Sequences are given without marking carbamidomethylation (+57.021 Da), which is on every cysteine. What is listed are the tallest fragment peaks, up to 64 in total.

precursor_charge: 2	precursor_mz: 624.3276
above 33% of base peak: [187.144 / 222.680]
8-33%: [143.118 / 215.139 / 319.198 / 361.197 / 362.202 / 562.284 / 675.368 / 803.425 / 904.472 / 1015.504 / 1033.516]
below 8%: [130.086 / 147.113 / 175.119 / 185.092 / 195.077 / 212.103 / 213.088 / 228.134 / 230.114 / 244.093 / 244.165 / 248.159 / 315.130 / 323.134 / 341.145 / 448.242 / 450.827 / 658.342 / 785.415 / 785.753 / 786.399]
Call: TLETQLNEATK
Posterior probability: 99%
Modifications: none; Monoisotopic mass: 1246.6405 Da; Precursor mass error: +0.1 ppm; Intensity explained: 72%; Cleavages seen: 9 of 10; Organism: Cajanus cajan; Precursor neutral mass: 1246.641 Da
Marked peaks:
130.086	y1-NH3
147.113	y1
187.144	a2
212.103	internal-TQ-H2O
215.139	b2
228.134	internal-LN
230.114	internal-TQ
244.093	internal-NE
248.159	y2
315.130	internal-NEA
319.198	y3
448.242	y4
562.284	y5
658.342	y6-NH3
675.368	y6
785.415	y7-H2O
786.399	y7-NH3
803.425	y7
904.472	y8
1015.504	y9-H2O
1033.516	y9

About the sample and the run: The sample was sourced from Cajanus cajan. Recorded for this sample: material: leaf. The sample was digested using trypsin. Data acquired on Q Exactive HF.